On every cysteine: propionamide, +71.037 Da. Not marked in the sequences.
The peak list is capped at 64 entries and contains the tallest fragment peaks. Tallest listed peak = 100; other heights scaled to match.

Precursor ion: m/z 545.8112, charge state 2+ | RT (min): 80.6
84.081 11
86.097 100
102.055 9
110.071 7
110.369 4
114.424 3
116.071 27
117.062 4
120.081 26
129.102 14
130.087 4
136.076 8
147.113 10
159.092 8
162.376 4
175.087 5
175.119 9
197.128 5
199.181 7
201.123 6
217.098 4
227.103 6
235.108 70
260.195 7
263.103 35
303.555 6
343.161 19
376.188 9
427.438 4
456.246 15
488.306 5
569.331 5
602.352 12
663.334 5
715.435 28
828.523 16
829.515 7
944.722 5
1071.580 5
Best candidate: DFIINDILK [confident]
Formula: C51H83N11O15
Monoisotopic mass: 1089.6070 Da
Precursor mass error: +0.8 ppm
Explained intensity: 72%
Bond coverage: 6 of 8
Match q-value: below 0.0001
Protein's organism: Bos taurus
Observed mass: 1089.608 Da
Order not shown by the fragments: D1-F2, D6-I7
Labelled peaks:
- y1, 147.113
- y2, 260.195
- y4, 488.306
- y5, 602.352
- y6, 715.435
- y7, 828.523
- b2, 263.103
- b3, 376.188
- y1-H2O, 129.102
- y1-NH3, 130.087
- a2, 235.108
- int IND, 343.161
- int IIND, 456.246
- Imm-K-NH3, 84.081
- Imm-L/I, 86.097
- Imm-F, 120.081

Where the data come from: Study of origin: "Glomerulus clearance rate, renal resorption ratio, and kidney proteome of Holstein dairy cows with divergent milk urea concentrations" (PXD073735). Organism of origin: Bos taurus. Conditions of this sample: strain: German Holstein; material: kidney cortex and medulla; medium: total mixed ration, 15% crude protein. Enzyme: trypsin. The instrument in this experiment was Q Exactive HF.